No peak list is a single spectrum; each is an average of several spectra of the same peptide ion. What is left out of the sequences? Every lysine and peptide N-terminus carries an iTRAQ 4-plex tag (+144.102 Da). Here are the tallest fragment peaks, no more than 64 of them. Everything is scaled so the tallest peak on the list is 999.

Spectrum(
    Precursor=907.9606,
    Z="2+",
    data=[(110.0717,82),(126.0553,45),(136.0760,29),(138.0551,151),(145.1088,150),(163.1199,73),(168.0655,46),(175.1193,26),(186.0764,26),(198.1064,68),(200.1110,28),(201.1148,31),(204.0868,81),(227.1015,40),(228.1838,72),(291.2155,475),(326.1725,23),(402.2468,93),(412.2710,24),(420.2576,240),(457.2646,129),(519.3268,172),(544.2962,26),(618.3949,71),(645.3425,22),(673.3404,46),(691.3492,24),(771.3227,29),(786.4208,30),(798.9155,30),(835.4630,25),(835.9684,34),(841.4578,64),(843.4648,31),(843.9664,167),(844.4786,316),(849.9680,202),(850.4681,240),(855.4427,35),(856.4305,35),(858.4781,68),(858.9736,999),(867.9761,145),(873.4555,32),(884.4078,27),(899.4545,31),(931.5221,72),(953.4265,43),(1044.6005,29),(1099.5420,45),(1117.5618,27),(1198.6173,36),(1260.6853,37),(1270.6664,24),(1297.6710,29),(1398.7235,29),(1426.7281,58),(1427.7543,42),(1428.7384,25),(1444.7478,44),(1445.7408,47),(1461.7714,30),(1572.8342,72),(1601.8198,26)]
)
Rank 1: RSS[Phospho]SELSPEVVEK 60%; or RS[Phospho]SSELSPEVVEK 35%
Protein match: Serine/arginine repetitive matrix protein 2 (Srrm2, Q8BTI8)
Position in protein: 1337-1349
Organism: Mus musculus
Peaks accounted for (first sequence):
* 291.2155 = y1
* 420.2576 = y2
* 519.3268 = y3
* 618.3949 = y4
* 931.5221 = y7
* 1044.6005 = y8
* 1260.6853 = y10
* 771.3227 = b5
* 884.4078 = b6
* 402.2468 = y2-H2O
* 457.2646 = b3-H3PO4
* 544.2962 = b4-H3PO4
* 673.3404 = b5-H3PO4
* 786.4208 = b6-H3PO4
* 873.4555 = b7-H3PO4
* 953.4265 = b7-H2O
* 1099.5420 = b9-H3PO4
* 1198.6173 = b10-H3PO4
* 1426.7281 = b12-H3PO4
* 858.9736 = precursor-H3PO4^2
* 899.4545 = precursor-NH3^2
* 227.1015 = PE internal
* 326.1725 = PEV internal
* 145.1088 = intact tag
* 1427.7543 = b12-H3PO4+i
* 1428.7384 = b12-H3PO4+2i

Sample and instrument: Organism: Mus musculus. Fragmentation: HCD.